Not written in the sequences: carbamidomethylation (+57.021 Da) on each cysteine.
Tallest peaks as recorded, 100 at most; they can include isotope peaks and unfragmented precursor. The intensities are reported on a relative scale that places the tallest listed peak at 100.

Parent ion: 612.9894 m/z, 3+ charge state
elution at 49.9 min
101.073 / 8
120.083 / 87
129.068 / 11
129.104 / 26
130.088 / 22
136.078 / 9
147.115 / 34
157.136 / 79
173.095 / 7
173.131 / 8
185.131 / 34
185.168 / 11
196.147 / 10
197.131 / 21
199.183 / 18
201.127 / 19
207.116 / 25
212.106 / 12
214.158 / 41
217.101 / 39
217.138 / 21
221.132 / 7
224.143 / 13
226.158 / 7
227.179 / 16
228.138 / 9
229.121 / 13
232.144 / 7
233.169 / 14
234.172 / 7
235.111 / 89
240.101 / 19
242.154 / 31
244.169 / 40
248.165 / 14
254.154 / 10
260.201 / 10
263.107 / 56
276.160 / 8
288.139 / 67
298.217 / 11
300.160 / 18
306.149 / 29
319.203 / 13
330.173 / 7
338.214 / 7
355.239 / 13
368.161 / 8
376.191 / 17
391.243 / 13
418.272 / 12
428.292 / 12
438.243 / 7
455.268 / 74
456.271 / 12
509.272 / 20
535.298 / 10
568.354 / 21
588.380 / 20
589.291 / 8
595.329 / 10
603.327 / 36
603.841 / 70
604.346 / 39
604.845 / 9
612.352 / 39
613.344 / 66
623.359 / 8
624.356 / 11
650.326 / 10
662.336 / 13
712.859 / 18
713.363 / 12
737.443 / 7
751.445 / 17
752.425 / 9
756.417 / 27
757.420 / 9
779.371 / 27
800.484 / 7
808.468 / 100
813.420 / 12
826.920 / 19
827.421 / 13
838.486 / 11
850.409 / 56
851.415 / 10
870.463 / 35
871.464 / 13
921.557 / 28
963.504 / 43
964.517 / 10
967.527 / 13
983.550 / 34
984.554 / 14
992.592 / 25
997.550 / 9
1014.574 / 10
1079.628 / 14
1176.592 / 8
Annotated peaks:
- 120.083: imm. F
- 157.136: a2
- 185.131: b2
- 147.115: y1
- 129.104: y1-H2O
- 130.088: y1-NH3
- 826.920: y14²⁺
- 712.859: y12²⁺
- 300.160: b3
- 827.421: y14²⁺ M+1
- 662.336: y11²⁺
- 713.363: y12²⁺ M+1
- 276.160: y2
- 1176.592: y10
Candidate: ALDLTFNDSDKLVEEK
Confidence: 0.90
Other possibilities: n/a
Elemental formula: C80H129N19O30
Calculated mass: 1835.9153 Da
Precursor error: +16.9 ppm
Matched intensity: 17%
Backbone bonds with an ion: 7 of 15
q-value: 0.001
Observed mass: 1835.946 Da
Order taken from the database: A1-L2, N7-E14
Looks chimeric with: FSAIGYGIVATK, 2+, precursor 613.85. Ions: b2 235.111, y2 248.165, b3 306.149, y3 319.203, y4 418.272, y6 588.380, y7 751.445, y8 808.468, y9 921.557, y10 992.592, y11 1079.628

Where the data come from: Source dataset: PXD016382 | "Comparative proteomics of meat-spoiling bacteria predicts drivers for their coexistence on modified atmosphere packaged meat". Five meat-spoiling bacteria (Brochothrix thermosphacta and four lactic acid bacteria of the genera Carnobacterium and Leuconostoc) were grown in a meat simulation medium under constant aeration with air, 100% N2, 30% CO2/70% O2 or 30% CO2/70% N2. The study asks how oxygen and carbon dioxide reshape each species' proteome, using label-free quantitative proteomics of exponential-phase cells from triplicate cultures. Recorded for this sample: material: bacterial cells; medium: meat simulation medium; time: exponential growth phase. Digestion protease: trypsin. Fragmentation by HCD; spectra measured on Q Exactive HF-X.